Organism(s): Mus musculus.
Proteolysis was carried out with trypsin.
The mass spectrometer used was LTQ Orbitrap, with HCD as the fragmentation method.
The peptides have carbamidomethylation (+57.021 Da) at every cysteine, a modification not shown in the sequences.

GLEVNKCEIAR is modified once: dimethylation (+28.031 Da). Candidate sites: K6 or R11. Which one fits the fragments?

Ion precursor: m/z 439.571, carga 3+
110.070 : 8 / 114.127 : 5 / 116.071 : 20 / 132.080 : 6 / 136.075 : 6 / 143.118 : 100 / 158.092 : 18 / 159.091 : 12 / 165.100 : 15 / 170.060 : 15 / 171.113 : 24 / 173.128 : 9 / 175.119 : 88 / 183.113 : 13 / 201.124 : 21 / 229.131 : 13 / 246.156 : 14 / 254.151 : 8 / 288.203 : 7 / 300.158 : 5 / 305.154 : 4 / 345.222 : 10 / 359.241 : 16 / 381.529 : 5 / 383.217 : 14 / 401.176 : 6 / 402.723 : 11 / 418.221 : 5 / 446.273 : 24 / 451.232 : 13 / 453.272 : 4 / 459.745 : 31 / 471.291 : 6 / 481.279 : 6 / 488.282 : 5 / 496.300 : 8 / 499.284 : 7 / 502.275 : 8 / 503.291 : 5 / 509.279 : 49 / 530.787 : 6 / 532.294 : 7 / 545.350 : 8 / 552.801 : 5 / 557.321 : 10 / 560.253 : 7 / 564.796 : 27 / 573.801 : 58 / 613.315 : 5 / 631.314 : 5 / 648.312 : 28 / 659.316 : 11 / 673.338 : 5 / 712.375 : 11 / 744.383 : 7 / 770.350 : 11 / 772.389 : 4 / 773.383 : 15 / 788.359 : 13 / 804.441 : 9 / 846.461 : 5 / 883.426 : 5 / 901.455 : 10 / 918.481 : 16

Assigned site K6: GLEVNK[+28.0313]CEIAR. The ions y1 at 175.119, y3 at 359.241 and y5 at 648.312 fit K6 and not R11.

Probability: 90%
Ion assignments: 143.118 [a2]; 158.092 [y1-NH3]; 171.113 [b2]; 175.119 [y1]; 229.131 [y2-NH3]; 246.156 [y2]; 300.158 [b3]; 359.241 [y3]; 402.723 [y6++]; 451.232 [y7-NH3++]; 459.745 [y7++]; 488.282 [y4]; 499.284 [internal-EVNK[+28.0313]]; 509.279 [y8++]; 560.253 [internal-NK[+28.0313]CE]; 564.796 [y9-H2O++]; 573.801 [y9++]; 648.312 [y5]; 804.441 [y6]; 901.455 [y7-NH3]; 918.481 [y7]